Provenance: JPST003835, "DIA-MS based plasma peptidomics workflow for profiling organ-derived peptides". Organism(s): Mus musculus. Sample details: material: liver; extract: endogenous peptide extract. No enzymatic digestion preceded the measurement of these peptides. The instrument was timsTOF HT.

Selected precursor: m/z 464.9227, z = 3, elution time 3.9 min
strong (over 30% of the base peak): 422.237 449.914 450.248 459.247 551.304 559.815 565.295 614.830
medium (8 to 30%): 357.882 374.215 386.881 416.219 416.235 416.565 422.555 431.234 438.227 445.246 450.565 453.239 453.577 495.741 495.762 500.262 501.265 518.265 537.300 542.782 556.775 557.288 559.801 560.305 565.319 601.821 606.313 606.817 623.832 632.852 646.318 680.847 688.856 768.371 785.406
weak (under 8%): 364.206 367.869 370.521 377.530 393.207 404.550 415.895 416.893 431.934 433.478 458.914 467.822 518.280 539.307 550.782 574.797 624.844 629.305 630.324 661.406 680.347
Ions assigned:
y3+ 431.23
y4+ 518.27
y5+ 646.32
y8++ 495.76
y10+++ 415.90
b6++ 374.22
b9++ 559.82
b10++ 623.83
y4-H2O+ 500.26
y5-NH3+ 629.31
y6-NH3+ 785.41
y6-NH3++ 393.21
y9-NH3++ 565.30
b9-NH3++ 551.30
b10-H2O++ 614.83
precursor-H2O+++ 458.91
precursor-NH3+++ 459.25
Possible peptides:
  FVRSTRQSRQQ: 0.99
Calculated monoisotopic mass: 1391.7382 Da
Precursor mass error: +5.8 ppm
Intensity explained: 39%
Cleavages seen: 7 of 10
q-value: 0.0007
Source protein: 5-taurinomethyluridine-[tRNA] synthase subunit MTO1, mitochondrial (Mto1, Q923Z3)
Species: Mus musculus